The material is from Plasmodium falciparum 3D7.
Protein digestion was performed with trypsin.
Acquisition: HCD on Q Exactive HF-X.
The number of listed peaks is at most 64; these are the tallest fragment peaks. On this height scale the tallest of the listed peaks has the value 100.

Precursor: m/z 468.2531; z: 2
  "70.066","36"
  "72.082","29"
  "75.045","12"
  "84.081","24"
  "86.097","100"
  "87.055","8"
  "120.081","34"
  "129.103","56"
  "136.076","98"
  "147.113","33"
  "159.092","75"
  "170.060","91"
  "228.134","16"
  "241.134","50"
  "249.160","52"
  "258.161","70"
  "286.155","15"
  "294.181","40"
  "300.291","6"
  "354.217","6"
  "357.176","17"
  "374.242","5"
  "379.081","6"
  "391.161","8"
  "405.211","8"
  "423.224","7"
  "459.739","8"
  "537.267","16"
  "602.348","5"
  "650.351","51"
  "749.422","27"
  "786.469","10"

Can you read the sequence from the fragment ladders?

The precursor at m/z 468.2531, charge 2+, has a neutral mass of 934.492 Da.

Starting from water plus a proton (19.018), the y series reads from the C-terminus:
y1 147.113: +128.095 = K
y2 294.181: +147.068 = F
y3 423.224: +129.043 = E
y4 537.267: +114.043 = N
y5 650.351: +113.084 = L/I
y6 749.422: +99.071 = V
Subtract the last y ion from the whole peptide (MH+): 186.08 = W

Calculated mass 934.491 Da; matched peptide WVLNEFK. The mass differences alone cannot distinguish L from I.

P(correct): 99%
Peak identities:
ion	m/z
imm(V)	72.082
imm(K-NH3)	84.081
imm(L/I)	86.097
imm(N)	87.055
imm(F)	120.081
y1-H2O	129.103
y1	147.113
imm(W)	159.092
internal-LN	228.134
a2	258.161
b2	286.155
y2	294.181
internal-LNE	357.176
internal-NEF	391.161
y3-H2O	405.211
y3	423.224
prec-NH3^2+	459.739
y4	537.267
y5	650.351
y6	749.422